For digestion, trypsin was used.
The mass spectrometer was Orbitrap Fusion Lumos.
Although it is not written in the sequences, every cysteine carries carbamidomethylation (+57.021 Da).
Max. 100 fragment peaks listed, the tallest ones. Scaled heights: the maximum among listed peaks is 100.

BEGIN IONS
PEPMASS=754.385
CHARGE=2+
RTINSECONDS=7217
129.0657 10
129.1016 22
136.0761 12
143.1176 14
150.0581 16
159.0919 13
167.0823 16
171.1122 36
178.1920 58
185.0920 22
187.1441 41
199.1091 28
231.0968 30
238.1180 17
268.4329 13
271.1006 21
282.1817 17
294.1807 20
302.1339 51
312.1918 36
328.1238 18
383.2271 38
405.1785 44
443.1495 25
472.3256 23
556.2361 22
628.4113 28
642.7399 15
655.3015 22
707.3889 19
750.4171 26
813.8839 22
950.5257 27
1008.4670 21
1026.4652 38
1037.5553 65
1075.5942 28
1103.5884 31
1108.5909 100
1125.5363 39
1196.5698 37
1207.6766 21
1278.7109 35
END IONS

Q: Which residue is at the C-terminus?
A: Aspartate (D)

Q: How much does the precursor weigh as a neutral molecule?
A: M = (m/z − 1.00728) × 2 = 1506.755 Da.

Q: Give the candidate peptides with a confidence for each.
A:
- TPLAVELEVLDGHD, probability 99%

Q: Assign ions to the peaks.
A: 171.1122 = a2; 199.1091 = b2; 271.1006 = y2; 282.1817 = internal PLA; 294.1807 = b3-H2O; 312.1918 = b3; 328.1238 = y3; 383.2271 = b4; 443.1495 = y4; 556.2361 = y5; 655.3015 = y6; 1008.4670 = y9-H2O; 1026.4652 = y9; 1125.5363 = y10; 1196.5698 = y11

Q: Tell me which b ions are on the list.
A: b2, b3 and b4.

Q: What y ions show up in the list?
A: y2, y3, y4, y5, y6, y9, y10 and y11.